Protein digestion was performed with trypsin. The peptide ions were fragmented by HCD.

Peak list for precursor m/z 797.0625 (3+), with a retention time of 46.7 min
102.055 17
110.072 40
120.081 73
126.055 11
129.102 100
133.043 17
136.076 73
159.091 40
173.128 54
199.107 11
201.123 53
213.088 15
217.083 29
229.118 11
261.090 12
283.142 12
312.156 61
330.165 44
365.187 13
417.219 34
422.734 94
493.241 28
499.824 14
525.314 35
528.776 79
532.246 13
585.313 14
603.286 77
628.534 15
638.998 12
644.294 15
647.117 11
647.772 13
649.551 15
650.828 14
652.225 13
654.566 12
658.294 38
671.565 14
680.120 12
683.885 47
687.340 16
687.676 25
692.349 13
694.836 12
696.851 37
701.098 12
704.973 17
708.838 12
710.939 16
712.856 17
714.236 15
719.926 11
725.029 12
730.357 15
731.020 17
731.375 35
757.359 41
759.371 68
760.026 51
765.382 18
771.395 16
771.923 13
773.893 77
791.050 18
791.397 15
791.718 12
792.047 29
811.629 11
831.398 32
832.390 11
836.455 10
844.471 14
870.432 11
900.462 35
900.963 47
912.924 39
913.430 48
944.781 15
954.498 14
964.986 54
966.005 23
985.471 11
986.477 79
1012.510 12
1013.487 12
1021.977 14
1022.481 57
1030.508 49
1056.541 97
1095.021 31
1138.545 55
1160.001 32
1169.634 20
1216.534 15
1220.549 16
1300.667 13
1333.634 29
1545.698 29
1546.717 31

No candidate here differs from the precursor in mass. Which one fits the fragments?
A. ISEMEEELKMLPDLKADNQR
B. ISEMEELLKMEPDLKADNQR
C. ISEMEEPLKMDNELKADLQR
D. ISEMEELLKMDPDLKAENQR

A, namely ISEMEEELKMLPDLKADNQR. b and y ions with a match: 22 for A, 18 for B, 7 for C and 10 for D.

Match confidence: 99%
Peaks accounted for: 1056.541 (y9), 422.734 (y7++), 528.776 (y9++), 603.286 (y5), 759.371 (y19+++), 312.156 (b3-H2O), 1138.545 (y19++), 964.986 (y16++), 173.128 (a2), 201.123 (b2), 1030.508 (y17++), 900.963 (y15++ iso1), 330.165 (b3), 731.375 (y6), 900.462 (y15++), 417.219 (y3), 1095.021 (y18++), 1333.634 (b11), 1545.698 (b13), 687.676 (y17+++ iso1), 1169.634 (y10), 791.050 (precursor-H2O+++), 102.055 (E immonium), 687.340 (y17+++), 1220.549 (b10), 730.357 (y18+++), 585.313 (y10++), 650.828 (y11++), 844.471 (y7), 1300.667 (y11), 532.246 (y4)